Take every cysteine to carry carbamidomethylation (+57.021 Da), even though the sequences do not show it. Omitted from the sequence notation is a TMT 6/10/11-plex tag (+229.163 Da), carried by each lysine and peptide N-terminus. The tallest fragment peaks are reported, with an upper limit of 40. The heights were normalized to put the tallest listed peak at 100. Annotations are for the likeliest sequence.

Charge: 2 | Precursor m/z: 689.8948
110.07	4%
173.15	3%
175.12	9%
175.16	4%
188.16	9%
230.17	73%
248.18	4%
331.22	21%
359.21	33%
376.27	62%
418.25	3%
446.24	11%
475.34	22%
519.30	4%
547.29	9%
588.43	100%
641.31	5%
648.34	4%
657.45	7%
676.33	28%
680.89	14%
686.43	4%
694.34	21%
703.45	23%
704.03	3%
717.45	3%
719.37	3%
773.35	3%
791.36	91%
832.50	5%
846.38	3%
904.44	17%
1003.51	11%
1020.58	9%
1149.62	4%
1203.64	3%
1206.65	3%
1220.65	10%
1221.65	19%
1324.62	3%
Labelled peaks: cleaved tag at 230.17 | a1+ at 331.22 | b1+ at 359.21 | y1+ at 376.27 | a2+ at 418.25 | b2+ at 446.24 | y2+ at 475.34 | a3+ at 519.30 | b3+ at 547.29 | y3+ at 588.43 | a4+ at 648.34 | b4+ at 676.33 | p-H2O++ at 680.89 | y4-NH3+ at 686.43 | y4+ at 703.45 | b5-H2O+ at 773.35 | b5+ at 791.36 | y5+ at 832.50 | b6+ at 904.44 | b7+ at 1003.51 | y7+ at 1020.58
Shortlist:
* ESTEDLVK (confident)
Molecular formula: C54[13C]8H105N11[15N]2O21 | Calculated monoisotopic mass: 1377.7757 Da | Matched intensity: 83% | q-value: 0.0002 | Protein match: Dynein gamma chain, flagellar outer arm (ODA2, Q39575) | Organism: Chlamydomonas reinhardtii | Order not fixed by the main ion series: none

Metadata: The sample was sourced from Chlamydomonas reinhardtii. Recorded for this sample: method: TMT 6-plex, Q Exactive Plus. The protein sample was treated with trypsin for digestion. The data were collected using HCD fragmentation.